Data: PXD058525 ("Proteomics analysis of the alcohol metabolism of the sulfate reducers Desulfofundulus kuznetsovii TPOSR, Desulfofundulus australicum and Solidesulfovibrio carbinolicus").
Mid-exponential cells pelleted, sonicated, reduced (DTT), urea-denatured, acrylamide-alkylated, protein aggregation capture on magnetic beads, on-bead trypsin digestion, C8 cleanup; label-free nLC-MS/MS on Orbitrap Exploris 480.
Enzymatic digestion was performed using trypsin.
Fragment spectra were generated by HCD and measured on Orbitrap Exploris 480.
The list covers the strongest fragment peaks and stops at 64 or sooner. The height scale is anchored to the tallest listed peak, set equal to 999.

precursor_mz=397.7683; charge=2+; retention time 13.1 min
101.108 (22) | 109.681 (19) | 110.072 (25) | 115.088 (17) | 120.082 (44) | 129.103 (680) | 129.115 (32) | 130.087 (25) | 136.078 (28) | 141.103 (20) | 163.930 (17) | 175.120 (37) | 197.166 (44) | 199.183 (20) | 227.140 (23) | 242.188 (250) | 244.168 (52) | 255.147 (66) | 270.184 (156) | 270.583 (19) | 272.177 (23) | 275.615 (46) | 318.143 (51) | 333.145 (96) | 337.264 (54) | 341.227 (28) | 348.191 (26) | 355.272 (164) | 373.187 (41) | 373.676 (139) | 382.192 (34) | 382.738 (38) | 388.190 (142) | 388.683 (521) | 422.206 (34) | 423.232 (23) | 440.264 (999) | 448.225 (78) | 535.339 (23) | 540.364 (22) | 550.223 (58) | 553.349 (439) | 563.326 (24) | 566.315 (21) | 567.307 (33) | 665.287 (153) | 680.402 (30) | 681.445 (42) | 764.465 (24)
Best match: LKIPAPR
Confidence: 0.90
Close rivals: -
PTMs: none | Monoisotopic mass: 793.5174 Da | From protein: RimK family alpha-L-glutamate ligase (C3Y92_10880, A0A4P6HR09) | Measured neutral mass: 793.522 Da
Annotated peaks: 101.108 is immonium K | 129.115 is immonium R | 175.120 is y1 | 242.188 is b2 | 255.147 is y2-17 | 337.264 is b3-18 | 341.227 is y6(2+) | 355.272 is b3 | 440.264 is y4 | 553.349 is y5 | 681.445 is y6